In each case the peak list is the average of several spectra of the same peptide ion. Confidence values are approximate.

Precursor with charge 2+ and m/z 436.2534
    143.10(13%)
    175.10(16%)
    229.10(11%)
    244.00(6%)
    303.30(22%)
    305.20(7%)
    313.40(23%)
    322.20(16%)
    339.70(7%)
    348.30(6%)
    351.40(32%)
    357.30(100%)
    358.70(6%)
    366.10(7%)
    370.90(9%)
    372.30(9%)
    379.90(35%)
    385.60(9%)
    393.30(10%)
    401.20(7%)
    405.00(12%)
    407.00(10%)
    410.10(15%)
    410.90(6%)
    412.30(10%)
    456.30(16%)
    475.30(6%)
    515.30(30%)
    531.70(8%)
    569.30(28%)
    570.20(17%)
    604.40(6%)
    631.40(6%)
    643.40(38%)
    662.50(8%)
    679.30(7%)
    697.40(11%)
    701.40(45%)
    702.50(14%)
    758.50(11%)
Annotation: 175.10 (y1 +R), 303.30 (y2 +Q), 515.30 (y4 +VL), 643.40 (y5 +Q), 322.20 (y5^2), 758.50 (y6 +D), 379.90 (y6^2), 229.10 (b2 +ID), 357.30 (b3 +Q), 456.30 (b4 +V), 569.30 (b5 +L), 697.40 (b6 +Q), 370.90 (y6-18^2), 679.30 (b6-18)
Rank 1: IDQVLQR (confidence 0.99)
Mods: none
Calculated mass: 870.4923 Da
Share of listed intensity explained: 53%
Backbone bonds with an ion: 6 of 6
Protein match: Nucleoporin nup82 (nup82, Q9P382)
Position in protein: 698-704

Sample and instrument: Sampled organism(s): Schizosaccharomyces pombe. These are CID spectra. Fragments were measured at unit resolution, so match them within 0.5 m/z.